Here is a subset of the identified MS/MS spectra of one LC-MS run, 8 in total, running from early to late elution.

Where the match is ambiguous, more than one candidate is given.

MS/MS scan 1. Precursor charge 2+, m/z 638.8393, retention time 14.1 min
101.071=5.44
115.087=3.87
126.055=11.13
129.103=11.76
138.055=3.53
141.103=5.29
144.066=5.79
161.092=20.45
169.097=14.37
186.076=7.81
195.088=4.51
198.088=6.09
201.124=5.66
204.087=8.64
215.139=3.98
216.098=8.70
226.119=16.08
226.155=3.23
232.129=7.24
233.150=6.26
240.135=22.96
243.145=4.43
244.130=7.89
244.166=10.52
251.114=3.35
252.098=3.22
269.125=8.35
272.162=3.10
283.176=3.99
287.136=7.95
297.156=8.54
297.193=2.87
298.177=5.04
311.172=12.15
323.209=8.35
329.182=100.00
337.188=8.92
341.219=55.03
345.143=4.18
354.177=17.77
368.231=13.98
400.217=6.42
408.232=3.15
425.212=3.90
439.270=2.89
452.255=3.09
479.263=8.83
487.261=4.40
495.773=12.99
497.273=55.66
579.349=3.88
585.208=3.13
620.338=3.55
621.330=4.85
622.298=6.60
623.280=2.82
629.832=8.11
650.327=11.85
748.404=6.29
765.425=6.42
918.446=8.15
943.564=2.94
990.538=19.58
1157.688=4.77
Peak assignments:
y2 +PK: 244.166
y3 +P: 341.219
y7: 765.425
y9 +PQ: 990.538
y9 2+: 495.773
b2 +QS: 216.098
b3 +A: 287.136
y1-H2O: 129.103
y2-H2O: 226.155
y3-H2O: 323.209
y4-NH3: 452.255
y6-NH3: 620.338
y7-NH3: 748.404
y9-NH3 2+: 487.261
b2-H2O: 198.088
b3-H2O: 269.125
b6-H2O: 622.298
b6-NH3: 623.280
b9-H2O: 918.446
a1: 101.071
p-H2O 2+: 629.832
internal APQ: 297.156
internal PQQ: 354.177
internal APQQ: 425.212
internal PQQPAQ: 650.327
Candidates:
1. QSAPQQPAQPPK (good)

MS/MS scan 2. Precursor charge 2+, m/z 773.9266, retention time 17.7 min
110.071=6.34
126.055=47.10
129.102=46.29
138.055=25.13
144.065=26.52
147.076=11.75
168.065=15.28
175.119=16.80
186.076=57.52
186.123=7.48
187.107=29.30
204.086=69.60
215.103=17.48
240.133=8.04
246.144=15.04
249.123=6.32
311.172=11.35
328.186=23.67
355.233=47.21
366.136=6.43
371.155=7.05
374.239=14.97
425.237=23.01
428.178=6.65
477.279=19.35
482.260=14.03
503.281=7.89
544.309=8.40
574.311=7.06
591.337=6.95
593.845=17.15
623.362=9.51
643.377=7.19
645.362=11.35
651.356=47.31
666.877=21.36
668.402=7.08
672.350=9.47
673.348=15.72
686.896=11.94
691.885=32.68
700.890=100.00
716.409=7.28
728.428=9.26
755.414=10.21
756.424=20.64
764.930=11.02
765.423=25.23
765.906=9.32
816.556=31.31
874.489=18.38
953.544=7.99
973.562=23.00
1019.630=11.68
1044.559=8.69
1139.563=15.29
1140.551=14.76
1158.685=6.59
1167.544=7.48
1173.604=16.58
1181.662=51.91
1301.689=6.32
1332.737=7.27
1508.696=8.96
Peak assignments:
y1 +Q: 147.076
y2 +V: 246.144
y3 +K: 374.239
y4 +E: 503.281
y5 +A: 574.311
y6 +A: 645.362
y8 +TK: 874.489
y9 +V: 973.562
y11 +GK: 1158.685
y12 2+ +S: 623.362
y13 +S: 1332.737
y13 2+: 666.877
y14 2+ +V: 716.409
b2 +DV: 215.103
b7: 673.348
b11: 1044.559
b12 +E: 1173.604
b13 +K: 1301.689
b13 2+: 651.356
b14 2+ +V: 700.890
y7-NH3: 756.424
b4-H2O: 371.155
b5-H2O: 428.178
b14-H2O 2+: 691.885
a2: 187.107
p-H2O 2+: 764.930
p-NH3 2+: 765.423
internal GK: 186.123
Candidates:
1. DVSSGKVTKAAEKVQ (firm)

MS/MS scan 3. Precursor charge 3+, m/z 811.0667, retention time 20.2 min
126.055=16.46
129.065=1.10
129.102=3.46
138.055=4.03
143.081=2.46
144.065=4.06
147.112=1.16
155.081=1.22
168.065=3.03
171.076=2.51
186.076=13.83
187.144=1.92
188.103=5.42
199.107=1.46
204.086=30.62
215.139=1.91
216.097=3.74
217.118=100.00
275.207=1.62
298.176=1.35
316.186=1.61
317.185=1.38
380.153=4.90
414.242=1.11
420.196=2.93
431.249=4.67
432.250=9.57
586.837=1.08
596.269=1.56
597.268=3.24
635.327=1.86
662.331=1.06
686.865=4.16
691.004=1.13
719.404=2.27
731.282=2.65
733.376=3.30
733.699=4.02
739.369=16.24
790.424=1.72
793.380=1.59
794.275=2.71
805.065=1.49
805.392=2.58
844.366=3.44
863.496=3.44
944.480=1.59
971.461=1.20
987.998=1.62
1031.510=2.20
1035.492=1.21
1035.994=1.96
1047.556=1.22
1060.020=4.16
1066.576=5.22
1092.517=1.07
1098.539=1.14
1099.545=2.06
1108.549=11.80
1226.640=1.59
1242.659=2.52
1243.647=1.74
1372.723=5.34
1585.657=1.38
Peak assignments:
y1 +K: 147.112
y2 +K: 275.207
y5 +EEE: 662.331
y6 +K: 790.424
y8 +EK: 1047.556
y11 +PLD: 1372.723
y11 2+: 686.865
y16 2+: 944.480
y17 2+ +S: 987.998
y18 2+ +S: 1031.510
y19 2+ +G: 1060.020
y20 2+ +P: 1108.549
y20 3+: 739.369
b2 +NT: 216.097
y1-H2O: 129.102
y20-H2O 2+: 1099.545
a2: 188.103
p-H2O 3+: 805.065
p-NH3 3+: 805.392
Candidates:
1. NTPGSSGSEEIPLDEKKEEEKK (firm)

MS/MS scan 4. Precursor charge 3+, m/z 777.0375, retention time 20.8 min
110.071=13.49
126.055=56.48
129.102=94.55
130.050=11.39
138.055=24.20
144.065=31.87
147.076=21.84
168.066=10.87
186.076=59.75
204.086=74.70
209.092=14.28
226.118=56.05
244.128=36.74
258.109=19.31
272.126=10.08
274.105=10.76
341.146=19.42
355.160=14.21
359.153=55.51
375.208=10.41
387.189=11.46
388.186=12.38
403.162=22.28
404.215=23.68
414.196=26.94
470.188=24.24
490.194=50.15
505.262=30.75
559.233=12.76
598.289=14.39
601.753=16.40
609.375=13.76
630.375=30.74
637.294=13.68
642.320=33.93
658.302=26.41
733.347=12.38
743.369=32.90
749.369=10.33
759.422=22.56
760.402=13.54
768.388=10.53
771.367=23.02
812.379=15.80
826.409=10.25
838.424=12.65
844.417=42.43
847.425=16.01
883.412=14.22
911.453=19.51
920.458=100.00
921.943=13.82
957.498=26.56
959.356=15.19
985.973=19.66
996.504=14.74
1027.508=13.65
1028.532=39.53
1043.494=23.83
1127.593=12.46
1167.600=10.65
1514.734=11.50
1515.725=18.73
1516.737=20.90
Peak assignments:
y1 +Q: 147.076
y3 +KE: 404.215
y4 +T: 505.262
y5 +H: 642.320
y6 +T: 743.369
y7 +T: 844.417
y8 +L: 957.498
y9 +A: 1028.532
y10 +V: 1127.593
y16 2+: 920.458
y17 2+ +M: 985.973
y18 2+ +D: 1043.494
b2 +DK: 244.128
b3 +D: 359.153
b4 +M: 490.194
b10 2+: 601.753
b18 2+: 1027.508
y1-NH3: 130.050
y2-H2O: 258.109
y3-NH3: 387.189
y7-H2O: 826.409
y7-NH3 2+: 414.196
y16-H2O 2+: 911.453
b2-H2O: 226.118
b3-H2O: 341.146
p-NH3 3+: 771.367
internal PQE: 355.160
internal PQED: 470.188
immonium H: 110.071
Candidates:
1. DKDMPQEDKDVALTTHTKEQ (firm)

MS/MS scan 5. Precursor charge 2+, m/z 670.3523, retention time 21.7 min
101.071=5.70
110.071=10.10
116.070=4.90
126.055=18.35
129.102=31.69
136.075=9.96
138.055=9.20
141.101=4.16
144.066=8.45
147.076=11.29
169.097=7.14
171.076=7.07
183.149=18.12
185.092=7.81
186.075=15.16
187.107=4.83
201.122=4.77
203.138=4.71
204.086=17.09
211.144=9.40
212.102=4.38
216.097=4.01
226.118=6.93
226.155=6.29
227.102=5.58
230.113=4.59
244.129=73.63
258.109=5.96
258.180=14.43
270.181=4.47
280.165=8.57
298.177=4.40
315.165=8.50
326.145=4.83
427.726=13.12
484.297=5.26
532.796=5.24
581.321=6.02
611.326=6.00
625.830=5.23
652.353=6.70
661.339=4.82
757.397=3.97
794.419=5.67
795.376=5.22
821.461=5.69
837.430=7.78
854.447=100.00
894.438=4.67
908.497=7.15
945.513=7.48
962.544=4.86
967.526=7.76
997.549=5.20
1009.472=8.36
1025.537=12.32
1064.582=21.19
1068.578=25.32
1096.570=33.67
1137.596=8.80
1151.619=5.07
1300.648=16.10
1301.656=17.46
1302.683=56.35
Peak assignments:
y1 +Q: 147.076
y2 +P: 244.129
y3 +A: 315.165
y7: 757.397
y8 +P: 854.447
y8 2+: 427.726
y9 +L: 967.526
y10 +P: 1064.582
y10 2+: 532.796
y11 +S: 1151.619
b10: 1025.537
b11 +A: 1096.570
y2-H2O: 226.118
y2-NH3: 227.102
b2-H2O: 171.076
b3-H2O: 258.109
a11: 1068.578
p-H2O 2+: 661.339
internal AP-CO: 141.101
internal AP: 169.097
internal PL-CO: 183.149
internal SP: 185.092
internal PL: 211.144
internal SPL-H2O: 280.165
internal SPL: 298.177
internal PSRAQA: 611.326
immonium Q: 101.071
Candidates:
1. TSSPLPSRAQAPQ (firm)

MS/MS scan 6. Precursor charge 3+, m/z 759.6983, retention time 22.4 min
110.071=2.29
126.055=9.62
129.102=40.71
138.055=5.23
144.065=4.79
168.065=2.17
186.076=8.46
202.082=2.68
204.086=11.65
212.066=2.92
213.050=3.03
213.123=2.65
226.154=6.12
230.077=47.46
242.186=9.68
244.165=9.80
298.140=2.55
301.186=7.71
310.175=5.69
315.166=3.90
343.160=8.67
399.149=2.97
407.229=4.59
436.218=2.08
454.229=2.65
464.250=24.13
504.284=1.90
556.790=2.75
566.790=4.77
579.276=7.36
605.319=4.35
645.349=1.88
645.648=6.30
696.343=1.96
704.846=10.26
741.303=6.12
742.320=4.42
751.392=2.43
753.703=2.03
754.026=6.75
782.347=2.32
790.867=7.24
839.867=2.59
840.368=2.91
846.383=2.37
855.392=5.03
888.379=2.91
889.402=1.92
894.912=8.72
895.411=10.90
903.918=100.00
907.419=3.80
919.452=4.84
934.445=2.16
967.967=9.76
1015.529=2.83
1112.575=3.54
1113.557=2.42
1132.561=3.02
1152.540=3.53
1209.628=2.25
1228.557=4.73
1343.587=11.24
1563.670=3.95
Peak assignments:
y2 +PK: 244.165
y3 +G: 301.186
y4 +Y: 464.250
y5 +D: 579.276
y8 +PKD: 919.452
y10 2+ +GR: 566.790
y12 2+ +FE: 704.846
y14 2+ +GD: 790.867
y15 2+ +E: 855.392
y16 2+ +P: 903.918
y17 2+ +K: 967.967
y17 3+: 645.648
b2 +DN: 230.077
b3 +L: 343.160
b16 2+: 907.419
y1-H2O: 129.102
y2-H2O: 226.154
y15-H2O 2+: 846.383
y16-H2O 2+: 894.912
y16-NH3 2+: 895.411
b2-H2O: 212.066
b2-NH3: 213.050
b4-NH3: 454.229
a2: 202.082
a3: 315.166
p-NH3 3+: 754.026
internal LK: 242.186
internal PEGD: 399.149
Candidates:
1. DNLKPEGDFEGRPKDDYGPK (firm)

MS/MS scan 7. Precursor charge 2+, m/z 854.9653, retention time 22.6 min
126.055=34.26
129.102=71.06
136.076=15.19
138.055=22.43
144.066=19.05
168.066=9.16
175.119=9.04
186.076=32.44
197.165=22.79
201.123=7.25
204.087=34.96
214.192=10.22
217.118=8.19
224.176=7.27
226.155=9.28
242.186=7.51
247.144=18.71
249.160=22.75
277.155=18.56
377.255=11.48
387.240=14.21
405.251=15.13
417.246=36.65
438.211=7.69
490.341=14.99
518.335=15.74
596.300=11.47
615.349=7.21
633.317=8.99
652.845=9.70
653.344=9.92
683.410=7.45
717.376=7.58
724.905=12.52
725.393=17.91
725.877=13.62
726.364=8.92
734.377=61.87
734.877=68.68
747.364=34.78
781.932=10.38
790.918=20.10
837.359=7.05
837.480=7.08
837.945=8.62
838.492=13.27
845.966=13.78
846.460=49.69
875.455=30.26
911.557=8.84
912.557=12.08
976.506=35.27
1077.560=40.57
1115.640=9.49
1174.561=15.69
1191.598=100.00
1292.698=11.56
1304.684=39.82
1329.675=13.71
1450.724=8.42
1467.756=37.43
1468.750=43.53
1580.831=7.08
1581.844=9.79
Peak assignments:
y3 +RIE: 417.246
y5 +TD: 633.317
y6 +N: 747.364
y7 +K: 875.455
y8 +T: 976.506
y9 +T: 1077.560
y10 +N: 1191.598
y10 2+: 596.300
y11 +I: 1304.684
y11 2+: 652.845
y12 +Y: 1467.756
y12 2+: 734.377
y13 +I: 1580.831
y13 2+: 790.918
b2 +KI: 242.186
b3 +Y: 405.251
b4 +I: 518.335
b11: 1292.698
y10-NH3: 1174.561
y12-NH3: 1450.724
b2-H2O: 224.176
b3-H2O: 387.240
b5-NH3: 615.349
a2: 214.192
a3: 377.255
a4: 490.341
p-H2O 2+: 845.966
p-NH3 2+: 846.460
internal IY-CO: 249.160
internal IY: 277.155
immonium Y: 136.076
y11 2+ M+1: 653.344
y12 2+ M+1: 734.877
y12 M+1: 1468.750
y13 M+1: 1581.844
Candidates:
1. KIYINTTKNTDRIE (firm)

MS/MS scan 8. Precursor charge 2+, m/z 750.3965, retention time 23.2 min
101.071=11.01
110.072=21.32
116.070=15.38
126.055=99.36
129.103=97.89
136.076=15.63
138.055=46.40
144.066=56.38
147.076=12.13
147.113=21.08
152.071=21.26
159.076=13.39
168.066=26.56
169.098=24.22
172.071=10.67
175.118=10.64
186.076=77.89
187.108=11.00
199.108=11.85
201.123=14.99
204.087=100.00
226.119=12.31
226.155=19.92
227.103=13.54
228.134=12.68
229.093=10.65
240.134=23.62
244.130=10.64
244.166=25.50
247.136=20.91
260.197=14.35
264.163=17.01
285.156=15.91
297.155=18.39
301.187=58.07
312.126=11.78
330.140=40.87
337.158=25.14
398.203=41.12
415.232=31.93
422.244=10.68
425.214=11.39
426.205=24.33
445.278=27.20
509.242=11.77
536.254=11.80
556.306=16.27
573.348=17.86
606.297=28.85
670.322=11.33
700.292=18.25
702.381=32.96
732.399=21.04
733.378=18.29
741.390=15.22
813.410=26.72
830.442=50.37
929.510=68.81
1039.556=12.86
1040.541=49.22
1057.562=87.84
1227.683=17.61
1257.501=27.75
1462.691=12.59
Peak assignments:
y1 +K: 147.113
y2 +L: 260.197
y4 +GQ: 445.278
y6 +EQ: 702.381
y7 +Q: 830.442
y8 +V: 929.510
y9 +Q: 1057.562
y11 +GI: 1227.683
b2 +TG: 159.076
b4 +NG: 330.140
y1-H2O: 129.103
y5-NH3: 556.306
y7-NH3: 813.410
y9-H2O: 1039.556
y9-NH3: 1040.541
b4-H2O: 312.126
b5-H2O: 425.214
b5-NH3: 426.205
p-H2O 2+: 741.390
internal GNG: 229.093
internal NGI: 285.156
immonium Q: 101.071
Candidates:
1. TGNGIQVQEQGQLK (firm)

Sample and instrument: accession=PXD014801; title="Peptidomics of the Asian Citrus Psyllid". The sample was taken from Diaphorina citri. No digest: the peptides were measured without adding a protease. The data come from Orbitrap Fusion Lumos.